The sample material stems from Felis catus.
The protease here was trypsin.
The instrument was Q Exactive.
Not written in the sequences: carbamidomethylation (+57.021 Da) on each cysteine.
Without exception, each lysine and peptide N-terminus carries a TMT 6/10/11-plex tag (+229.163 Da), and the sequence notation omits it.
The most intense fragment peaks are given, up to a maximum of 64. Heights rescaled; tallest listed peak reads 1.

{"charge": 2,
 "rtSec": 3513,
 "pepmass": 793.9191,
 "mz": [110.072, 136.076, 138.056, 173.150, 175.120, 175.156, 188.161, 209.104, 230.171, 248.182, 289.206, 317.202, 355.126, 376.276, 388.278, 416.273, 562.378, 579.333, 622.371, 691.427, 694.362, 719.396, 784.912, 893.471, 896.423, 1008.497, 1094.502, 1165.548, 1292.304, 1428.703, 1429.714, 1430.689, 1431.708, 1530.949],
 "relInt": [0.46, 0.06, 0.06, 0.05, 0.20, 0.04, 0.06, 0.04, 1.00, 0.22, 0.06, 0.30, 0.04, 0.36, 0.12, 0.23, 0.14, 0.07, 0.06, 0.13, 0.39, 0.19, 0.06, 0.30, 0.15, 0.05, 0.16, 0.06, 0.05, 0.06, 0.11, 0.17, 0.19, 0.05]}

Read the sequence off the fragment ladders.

Given a precursor m/z of 793.9191 and a charge of 2+, the neutral mass equals 1585.824 Da.

With water plus a proton (19.018) as the starting point, the y ladder from the C-terminus reads:
y1 376.276: +357.258 = K(+229.16)
y3 562.378: +186.102 = a gap that fits S + V (order open)
y4 691.427: +129.049 = E
y6 893.471: +202.044 = a gap that fits D + S (order open)
y7 1008.497: +115.026 = perhaps D
Step from the final y ion to the whole peptide (MH+): 578.33 = an unread stretch

Series: b; read from: N-terminus; start: a proton (1.007):
b1 317.202: +316.195 = S with the terminal +229.16
b2 416.273: +99.071 = V
b3 579.333: +163.060 = Y
b4 694.362: +115.029 = perhaps D
b6 896.423: +202.061 = a gap that fits A + M, or D + S (order open)

Putting the steps together: SVY(115.029 Da)(202.061 Da)E(186.102 Da)K. This is not a full sequence.

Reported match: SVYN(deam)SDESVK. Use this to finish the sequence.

115.029: N(deam), 115.027 by calculation
202.061: SD, 202.059 by calculation
186.102: SV, 186.100 by calculation
Calculated mass 1585.824 Da; observed 1585.824 Da.

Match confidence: near certain, 99%
What each peak is: 136.076: Y immonium | 230.171: whole tag | 289.206: a1 | 317.202: b1 | 376.276: y1 | 388.278: a2 | 416.273: b2 | 562.378: y3 | 579.333: b3 | 691.427: y4 | 694.362: b4 | 784.912: prec-H2O++ | 893.471: y6 | 896.423: b6 | 1008.497: y7 | 1094.502: b8-H2O